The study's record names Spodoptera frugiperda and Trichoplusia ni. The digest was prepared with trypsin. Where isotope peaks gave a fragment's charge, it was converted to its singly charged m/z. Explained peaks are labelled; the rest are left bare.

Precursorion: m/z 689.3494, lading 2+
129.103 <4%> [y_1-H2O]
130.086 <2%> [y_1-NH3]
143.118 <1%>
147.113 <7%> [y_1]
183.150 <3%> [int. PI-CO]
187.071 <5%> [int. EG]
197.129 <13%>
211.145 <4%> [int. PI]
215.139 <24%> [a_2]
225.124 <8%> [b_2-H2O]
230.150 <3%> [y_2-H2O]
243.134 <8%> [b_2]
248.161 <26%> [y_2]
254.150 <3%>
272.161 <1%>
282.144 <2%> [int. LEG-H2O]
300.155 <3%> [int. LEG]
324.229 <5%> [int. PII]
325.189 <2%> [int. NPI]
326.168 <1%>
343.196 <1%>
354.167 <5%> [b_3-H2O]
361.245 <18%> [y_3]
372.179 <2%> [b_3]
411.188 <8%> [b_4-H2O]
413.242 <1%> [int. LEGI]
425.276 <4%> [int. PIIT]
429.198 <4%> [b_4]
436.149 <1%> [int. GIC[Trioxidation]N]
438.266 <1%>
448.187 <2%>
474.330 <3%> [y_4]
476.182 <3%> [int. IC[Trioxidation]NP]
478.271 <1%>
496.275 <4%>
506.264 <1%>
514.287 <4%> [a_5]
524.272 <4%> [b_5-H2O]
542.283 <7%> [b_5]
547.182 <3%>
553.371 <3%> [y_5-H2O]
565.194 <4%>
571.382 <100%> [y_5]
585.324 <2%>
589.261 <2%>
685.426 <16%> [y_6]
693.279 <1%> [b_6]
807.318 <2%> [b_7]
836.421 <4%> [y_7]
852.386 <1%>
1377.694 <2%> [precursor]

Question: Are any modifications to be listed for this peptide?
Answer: Yes; trioxidation on C6.

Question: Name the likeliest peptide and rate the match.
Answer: ELEGIC[Trioxidation]NPIITK
Posterior probability: 90%
Next best: none found

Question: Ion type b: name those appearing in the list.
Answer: b2, b3, b4, b5, b6 and b7.

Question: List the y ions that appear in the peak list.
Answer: y1, y2, y3, y4, y5, y6 and y7.